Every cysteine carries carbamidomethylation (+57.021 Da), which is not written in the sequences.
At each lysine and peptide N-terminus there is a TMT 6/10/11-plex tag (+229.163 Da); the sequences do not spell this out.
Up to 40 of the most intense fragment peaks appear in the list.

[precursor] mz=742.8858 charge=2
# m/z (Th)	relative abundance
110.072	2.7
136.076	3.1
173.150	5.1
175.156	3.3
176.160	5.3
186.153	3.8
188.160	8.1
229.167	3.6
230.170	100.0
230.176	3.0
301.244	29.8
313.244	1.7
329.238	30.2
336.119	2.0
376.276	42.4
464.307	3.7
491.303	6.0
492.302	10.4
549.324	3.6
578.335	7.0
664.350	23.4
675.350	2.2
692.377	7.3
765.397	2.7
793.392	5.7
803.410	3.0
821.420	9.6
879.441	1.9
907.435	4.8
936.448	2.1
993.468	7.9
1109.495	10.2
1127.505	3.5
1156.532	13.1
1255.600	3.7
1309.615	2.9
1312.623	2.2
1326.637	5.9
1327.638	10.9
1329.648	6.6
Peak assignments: 136.08 (Imm-Y), 230.17 (intact tag), 301.24 (a1), 329.24 (b1), 336.12 (int. YGD), 376.28 (y1), 464.31 (a2), 491.30 (y2), 492.30 (b2), 549.32 (b3), 578.34 (y3), 664.35 (b4), 675.35 (y4-NH3), 692.38 (y4), 765.40 (a5), 793.39 (b5), 803.41 (y5-H2O), 821.42 (y5), 879.44 (a6), 907.44 (b6), 936.45 (y6), 993.47 (y7), 1109.50 (b8), 1156.53 (y8)
Putative peptide: VYGDENSDK (almost certain, 99%)
Modifications: only the fixed ones | Formula: C58[13C]8H103N13[15N]2O23 | Error: +0.7 ppm | Share of listed intensity explained: 82% | Observed mass: 1483.757 Da | Order taken from the database: none

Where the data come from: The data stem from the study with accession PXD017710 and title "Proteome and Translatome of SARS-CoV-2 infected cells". The sample derives from Homo sapiens. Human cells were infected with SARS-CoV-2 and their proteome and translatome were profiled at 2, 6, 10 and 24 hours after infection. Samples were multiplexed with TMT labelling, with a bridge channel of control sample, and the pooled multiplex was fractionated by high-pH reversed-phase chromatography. Experimental condition: run type: fraction series; material: cells; fraction: 2. For digestion, trypsin was used. Peptides were fragmented with HCD and the spectra were recorded on Q Exactive HF.